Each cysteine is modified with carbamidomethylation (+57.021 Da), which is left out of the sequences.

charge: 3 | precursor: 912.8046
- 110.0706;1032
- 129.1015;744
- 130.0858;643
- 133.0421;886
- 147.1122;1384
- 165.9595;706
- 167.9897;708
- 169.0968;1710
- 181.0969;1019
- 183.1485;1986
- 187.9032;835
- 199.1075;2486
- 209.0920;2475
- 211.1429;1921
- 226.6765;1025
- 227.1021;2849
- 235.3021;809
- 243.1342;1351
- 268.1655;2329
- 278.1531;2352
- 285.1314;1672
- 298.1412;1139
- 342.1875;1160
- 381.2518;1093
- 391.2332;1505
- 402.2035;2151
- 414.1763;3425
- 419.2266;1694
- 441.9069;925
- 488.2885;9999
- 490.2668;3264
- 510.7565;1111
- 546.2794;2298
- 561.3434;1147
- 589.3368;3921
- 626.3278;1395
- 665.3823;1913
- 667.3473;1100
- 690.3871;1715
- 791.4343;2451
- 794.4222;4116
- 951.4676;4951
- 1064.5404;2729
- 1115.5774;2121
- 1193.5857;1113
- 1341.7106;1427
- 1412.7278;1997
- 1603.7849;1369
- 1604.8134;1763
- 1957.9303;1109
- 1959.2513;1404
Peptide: EPLPAVIFHEPEAIELCTTTPLMK
Estimated probability: 50%
Other contenders: EPIPAVLFHEPEAIELCTTTPLMK - 50%
I/L variants: identical fragment masses.
Neutral mass: 2735.392 Da
Peak labels under the best match:
- 110.0706;1032 "H immonium"
- 129.1015;744 "y1-H2O+"
- 130.0858;643 "y1-NH3+"
- 133.0421;886 "C(cam) immonium"
- 147.1122;1384 "y1+"
- 165.9595;706 "unknown"
- 167.9897;708 "unknown"
- 169.0968;1710 "int PA"
- 181.0969;1019 "unknown"
- 183.1485;1986 "int PL-CO"
- 187.9032;835 "unknown"
- 199.1075;2486 "a2+"
- 209.0920;2475 "b2-H2O+"
- 211.1429;1921 "int PL"
- 226.6765;1025 "unknown"
- 227.1021;2849 "b2+"
- 235.3021;809 "unknown"
- 243.1342;1351 "int IE"
- 268.1655;2329 "int PAV"
- 278.1531;2352 "y2+"
- 285.1314;1672 "int FH"
- 298.1412;1139 "int PEA"
- 342.1875;1160 "unknown"
- 381.2518;1093 "int LPAV"
- 391.2332;1505 "y3+"
- 402.2035;2151 "unknown"
- 414.1763;3425 "int FHE"
- 419.2266;1694 "b4-H2O+"
- 441.9069;925 "unknown"
- 488.2885;9999 "y4+"
- 490.2668;3264 "b5-H2O+"
- 510.7565;1111 "unknown"
- 546.2794;2298 "unknown"
- 561.3434;1147 "unknown"
- 589.3368;3921 "y5+"
- 626.3278;1395 "unknown"
- 665.3823;1913 "unknown"
- 667.3473;1100 "unknown"
- 690.3871;1715 "y6+"
- 791.4343;2451 "y7+"
- 794.4222;4116 "unknown"
- 951.4676;4951 "y8+"
- 1064.5404;2729 "y9+"
- 1115.5774;2121 "b10-H2O+"
- 1193.5857;1113 "y10+"
- 1341.7106;1427 "unknown"
- 1412.7278;1997 "b13-H2O+"
- 1603.7849;1369 "y14+"
- 1604.8134;1763 "unknown"
- 1957.9303;1109 "unknown"
- 1959.2513;1404 "unknown"

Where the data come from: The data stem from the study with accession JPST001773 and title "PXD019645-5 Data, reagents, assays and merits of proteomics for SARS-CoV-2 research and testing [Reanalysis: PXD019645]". Deep-scale proteomes of cell line models used in SARS-CoV-2 research (Calu-3, Caco-2, ACE2-transfected A549, Vero E6) and proteome changes upon viral infection of Vero E6 cells, reanalysed here. Proteins were subjected to digestion with trypsin. The measurements were made on Orbitrap Fusion Lumos.